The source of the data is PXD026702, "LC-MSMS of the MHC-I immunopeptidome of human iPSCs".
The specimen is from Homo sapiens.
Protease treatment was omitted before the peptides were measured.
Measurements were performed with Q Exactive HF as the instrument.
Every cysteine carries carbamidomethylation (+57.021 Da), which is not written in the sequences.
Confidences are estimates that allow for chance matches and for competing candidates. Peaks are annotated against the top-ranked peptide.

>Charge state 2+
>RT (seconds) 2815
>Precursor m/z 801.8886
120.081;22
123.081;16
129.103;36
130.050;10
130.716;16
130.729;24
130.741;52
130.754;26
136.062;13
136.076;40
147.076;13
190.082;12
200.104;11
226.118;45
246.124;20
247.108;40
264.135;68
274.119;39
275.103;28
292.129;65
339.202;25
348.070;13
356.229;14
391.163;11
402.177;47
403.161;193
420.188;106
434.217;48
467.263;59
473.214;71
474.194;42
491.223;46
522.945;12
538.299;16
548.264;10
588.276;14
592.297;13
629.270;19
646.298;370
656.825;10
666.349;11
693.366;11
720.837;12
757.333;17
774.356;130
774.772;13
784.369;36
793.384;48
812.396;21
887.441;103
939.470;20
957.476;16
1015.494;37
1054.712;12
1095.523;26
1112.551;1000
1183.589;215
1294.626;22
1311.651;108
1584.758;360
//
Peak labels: y1 +Q 147.08, y3 +RM 434.22, y5 +PD 646.30, y6 +Q 774.36, y7 +L 887.44, y8 +Q 1015.49, y9 +P 1112.55, y10 +A 1183.59, y10^2 592.30, y11 +Q 1311.65, b2 +QY 292.13, b3 +Q 420.19, b4 +A 491.22, b5 +P 588.28, b8 +QLQ 957.48, y1-NH3 130.05, y5-NH3 629.27, y6-NH3 757.33, y9-NH3 1095.52, y9-NH3^2 548.26, y11-NH3 1294.63, b2-H2O 274.12, b2-NH3 275.10, b3-H2O 402.18, b3-NH3 403.16, b4-H2O 473.21, b4-NH3 474.19, b7-NH3 812.40, b8-H2O 939.47, a2 264.14, QA internal 200.10, PQ internal 226.12, PQL internal 339.20, PQLQ internal 467.26, immonium Y 136.08
Sequence: QYQAPQLQPDRMQ, probability 0.99
Mods: none | Error: +0.4 ppm | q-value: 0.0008 | Taxon: Homo sapiens | Observed mass: 1601.763 Da